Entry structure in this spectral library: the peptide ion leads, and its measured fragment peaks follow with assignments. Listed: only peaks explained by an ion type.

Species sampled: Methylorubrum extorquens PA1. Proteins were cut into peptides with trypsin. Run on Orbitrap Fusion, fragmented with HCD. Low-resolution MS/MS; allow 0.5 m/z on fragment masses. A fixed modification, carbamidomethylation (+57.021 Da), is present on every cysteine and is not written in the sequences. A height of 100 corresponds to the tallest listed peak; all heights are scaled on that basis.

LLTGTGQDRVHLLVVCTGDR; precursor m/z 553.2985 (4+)
175.1 = 13 (y_1)
199.1 = 83 (a_2)
227.2 = 29 (b_2)
347.1 = 11 (y_3)
448.2 = 27 (y_4)
580.9 = 47 (b_11-H2O^2)
589.9 = 37 (b_11^2)
608.3 = 40 (y_5)
609.5 = 13 (y_5 iso1)
637.6 = 15 (b_12-H2O^2)
646.5 = 29 (b_12^2)
662.3 = 100 (y_18^3)
703.3 = 10 (b_13^2)
707.4 = 44 (y_6)
708.3 = 11 (y_6 iso1)
806.4 = 51 (y_7)
807.3 = 19 (y_7 iso1)
863.1 = 13 (y_15^2)
913.7 = 16 (y_16^2)
919.5 = 42 (y_8)
920.5 = 14 (y_8 iso1)
1032.7 = 12 (y_9)
Match confidence: 0.99

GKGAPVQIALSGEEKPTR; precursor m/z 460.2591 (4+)
157.1 = 29 (y_1-H2O)
169.1 = 17 (b_2-NH3)
175.1 = 12 (y_1)
206.2 = 24 (b_5^2)
255.7 = 20 (b_6^2)
297.2 = 10 (b_4-NH3)
314.1 = 16 (b_4)
373.2 = 42 (y_3)
411.2 = 28 (b_5)
452.4 = 100 (y_8^2)
501.3 = 22 (y_4)
509.0 = 70 (y_9^2)
544.5 = 91 (y_10^2)
601.1 = 42 (y_11^2)
621.4 = 10 (b_7-NH3)
630.5 = 20 (y_5)
631.4 = 11 (y_5 iso1)
638.4 = 35 (b_7)
759.4 = 7 (y_6)
816.5 = 20 (y_7)
903.5 = 38 (y_8)
Match confidence: 0.99